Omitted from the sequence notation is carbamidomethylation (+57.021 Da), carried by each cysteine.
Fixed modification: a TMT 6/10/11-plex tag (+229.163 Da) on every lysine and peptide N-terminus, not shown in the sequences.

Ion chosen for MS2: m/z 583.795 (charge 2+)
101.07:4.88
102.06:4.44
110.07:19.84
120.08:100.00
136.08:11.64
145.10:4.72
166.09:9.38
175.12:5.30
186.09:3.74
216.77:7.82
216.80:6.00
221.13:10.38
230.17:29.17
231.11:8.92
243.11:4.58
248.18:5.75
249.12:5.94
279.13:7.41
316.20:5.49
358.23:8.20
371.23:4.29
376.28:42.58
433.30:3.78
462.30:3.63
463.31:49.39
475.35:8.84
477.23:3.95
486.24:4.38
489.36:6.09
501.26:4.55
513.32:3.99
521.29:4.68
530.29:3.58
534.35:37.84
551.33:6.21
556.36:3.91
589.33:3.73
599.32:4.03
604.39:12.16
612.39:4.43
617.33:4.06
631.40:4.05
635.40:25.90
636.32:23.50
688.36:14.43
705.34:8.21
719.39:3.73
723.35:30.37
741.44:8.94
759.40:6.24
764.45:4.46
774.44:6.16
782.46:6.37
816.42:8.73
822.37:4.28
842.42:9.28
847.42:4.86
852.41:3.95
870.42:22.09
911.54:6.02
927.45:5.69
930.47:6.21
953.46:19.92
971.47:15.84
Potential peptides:
#1 NWSAAGNAF | 0.85
#2 none of these | 0.15
Mods: only the fixed ones | Monoisotopic mass: 1165.5719 Da | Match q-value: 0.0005 | Observed mass: 1165.575 Da
Peaks accounted for: y1 +F (166.09) | b2 +NW (530.29) | b3 +S (617.33) | b4 +A (688.36) | b5 +A (759.40) | b6 +G (816.42) | b7 +N (930.47) | b3-H2O (599.32) | a3 (589.33) | int AGN (243.11) | immonium F (120.08) | whole tag (230.17)

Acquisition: Source species: Rattus norvegicus. Sample conditions: material: adenohypophysis; multiplexed conditions: negative control and GnRH (gonadorelin) treated. Digest: trypsin. MS instrument: Q Exactive HF | fragmentation: HCD.